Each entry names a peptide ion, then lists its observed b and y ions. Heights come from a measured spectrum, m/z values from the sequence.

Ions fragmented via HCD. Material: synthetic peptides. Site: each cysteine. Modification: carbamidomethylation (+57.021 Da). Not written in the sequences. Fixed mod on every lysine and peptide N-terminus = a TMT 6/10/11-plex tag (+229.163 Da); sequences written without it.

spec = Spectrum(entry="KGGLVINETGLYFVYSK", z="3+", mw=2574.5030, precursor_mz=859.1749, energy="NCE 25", mz=[376.276,457.315,463.308,513.857,570.879,626.371,635.400,685.924,714.435,725.440,770.977,852.508,872.508,926.043,975.577,1026.708,1035.571,1057.109,1100.625,1148.655,1205.677,1269.793,1427.862,1540.946,1549.810], intensity=[17.9,7.7,30.8,12.8,10.3,59.0,25.6,30.8,33.3,38.5,92.3,100.0,53.9,69.2,71.8,5.1,46.1,17.9,10.3,5.1,15.4,5.1,2.6,2.6,2.6], label=["y1","b5(2+)","y2","b6(2+)","b7(2+)","y3","b8(2+)","b9(2+)","b10(2+)","y4","b11(2+)","b12(2+)","y5","b13(2+)","b14(2+)","b6","y6","b15(2+)","b16(2+)","y7","y8","b8","b10","b11","y11"])

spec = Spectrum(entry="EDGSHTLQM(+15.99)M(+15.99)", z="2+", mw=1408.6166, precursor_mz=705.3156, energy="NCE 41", mz=[166.053,313.089,359.213,378.180,428.704,474.240,485.246,531.261,549.275,618.293,755.352,856.400,969.484], intensity=[40.8,19.4,14.3,63.3,86.7,30.6,15.3,22.4,10.2,100.0,49.0,22.4,11.2], label=["y1","y2","b1","b5(2+)","b6(2+)","b2","b7(2+)","b3","b8(2+)","b4","b5","b6","b7"])

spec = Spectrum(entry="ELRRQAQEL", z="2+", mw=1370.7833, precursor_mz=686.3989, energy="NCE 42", mz=[132.102,359.213,392.753,450.754,456.782,472.297,492.301,507.296,556.330,620.852,628.398,744.400,900.501,1013.585], intensity=[34.7,100.0,45.3,55.8,31.6,34.7,35.8,93.7,47.4,90.5,27.4,48.4,15.8,13.7], label=["y1","b1","b4(2+)","y7(2+)","b5(2+)","b2","b6(2+)","y8(2+)","b7(2+)","b8(2+)","b3","y6","y7","y8"])

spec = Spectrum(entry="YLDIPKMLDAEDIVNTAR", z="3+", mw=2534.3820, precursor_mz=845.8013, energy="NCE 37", mz=[175.119,246.156,347.204,393.234,461.247,506.318,560.315,594.873,621.345,660.393,673.399,716.936,734.429,774.449,788.426,809.968,831.481,852.961,874.489,901.488,917.469,932.002,958.030,988.506,1015.543,1038.079,1072.085,1095.100,1103.533,1181.142,1216.617,1347.657], intensity=[23.6,3.6,3.6,25.5,5.5,12.7,3.6,21.8,100.0,14.6,38.2,9.1,29.1,43.6,10.9,5.5,5.5,1.8,5.5,38.2,5.5,45.5,30.9,45.5,5.5,3.6,3.6,3.6,9.1,3.6,5.5,3.6], label=["y1","y2","y3","b1","y4","b2","y5","b6(2+)","b3","b7(2+)","y6","b8(2+)","b4","b9(2+)","y7","b10(2+)","b5","y13(2+)","b11(2+)","y14(2+)","y8","b12(2+)","y15(2+)","y9","y16(2+)","b14(2+)","y17(2+)","b15(2+)","y10","b17(2+)","y11","y12"])

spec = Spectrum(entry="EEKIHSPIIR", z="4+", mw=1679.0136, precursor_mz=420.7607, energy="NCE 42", mz=[175.119,249.674,288.203,359.213,365.890,394.901,401.287,423.260,427.252,479.802,488.255,498.340,548.332,585.372,722.431,845.513], intensity=[32.0,13.0,18.0,14.0,1.0,2.0,25.0,100.0,1.0,42.0,16.0,38.0,4.0,12.0,2.0,1.0], label=["y1","y4(2+)","y2","b1","b5(3+)","b6(3+)","y3","b3(2+)","b7(3+)","b4(2+)","b2","y4","b5(2+)","y5","y6","b3"])

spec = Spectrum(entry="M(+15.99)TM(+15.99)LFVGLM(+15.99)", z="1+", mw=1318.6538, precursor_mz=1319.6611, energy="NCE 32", mz=[166.053,279.137,336.159,377.206,435.227,478.253,582.296,625.289,695.380,738.373,842.415,885.441,984.510,1041.531,1154.615], intensity=[12.1,3.0,6.1,33.3,12.1,27.3,6.1,36.4,3.0,48.5,3.0,100.0,60.6,36.4,27.3], label=["y1","y2","y3","b1","y4","b2","y5","b3","y6","b4","y7","b5","b6","b7","b8"])

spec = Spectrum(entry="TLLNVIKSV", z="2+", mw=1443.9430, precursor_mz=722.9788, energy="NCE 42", mz=[331.218,444.302,557.386,562.376,620.923,664.439,671.429,675.460,770.497,774.529,883.581,888.572,1001.656,1114.740], intensity=[93.0,86.0,51.0,56.0,23.0,7.0,100.0,40.0,63.0,13.0,27.0,22.0,13.0,8.0], label=["b1","b2","b3","y3","b7(2+)","b8(2+)","b4","y4","b5","y5","b6","y6","y7","y8"])